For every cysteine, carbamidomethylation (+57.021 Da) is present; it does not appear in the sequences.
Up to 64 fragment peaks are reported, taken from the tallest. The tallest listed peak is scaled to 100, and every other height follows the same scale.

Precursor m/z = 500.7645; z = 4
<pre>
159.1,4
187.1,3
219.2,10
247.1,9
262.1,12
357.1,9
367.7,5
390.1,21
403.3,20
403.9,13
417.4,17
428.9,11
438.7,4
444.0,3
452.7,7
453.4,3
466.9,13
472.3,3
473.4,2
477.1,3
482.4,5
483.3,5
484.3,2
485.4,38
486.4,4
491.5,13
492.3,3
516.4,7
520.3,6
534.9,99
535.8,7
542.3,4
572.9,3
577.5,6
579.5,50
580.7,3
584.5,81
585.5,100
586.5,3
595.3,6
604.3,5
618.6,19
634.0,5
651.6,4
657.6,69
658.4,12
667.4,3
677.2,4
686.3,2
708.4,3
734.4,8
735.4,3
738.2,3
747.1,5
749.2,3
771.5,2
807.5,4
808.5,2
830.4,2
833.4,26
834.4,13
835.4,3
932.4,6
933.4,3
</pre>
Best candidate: FVEKDDVVVIGFFKDDK
How sure: confident, 99%
Precursor mass error: -0.7 ppm; Share of listed intensity explained: 62%
Matched peaks: 585.5 [y15+++], 534.9 [y9++], 584.5 [y10++], 485.4 [y8++], 833.4 [b7+], 390.1 [y10+++], 618.6 [y16+++], 417.4 [b7++], 466.9 [b8++], 834.4 [b7+ 13C], 262.1 [y2+], 428.9 [y7++], 219.2 [a2+], 247.1 [b2+], 357.1 [y9+++], 734.4 [b6+], 516.4 [b9++], 932.4 [b8+], 634.0 [y11++], 735.4 [b6+ 13C], 572.9 [b10++], 933.4 [b8+ 13C]

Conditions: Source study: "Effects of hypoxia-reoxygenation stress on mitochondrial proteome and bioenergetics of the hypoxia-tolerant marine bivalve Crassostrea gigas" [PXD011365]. The biological material was derived from Magallana gigas. Sample conditions: material: gill mitochondria; extract: phosphoprotein-enriched mitochondrial proteins. Protease: trypsin. Expect fragment mass errors of up to 0.5 m/z.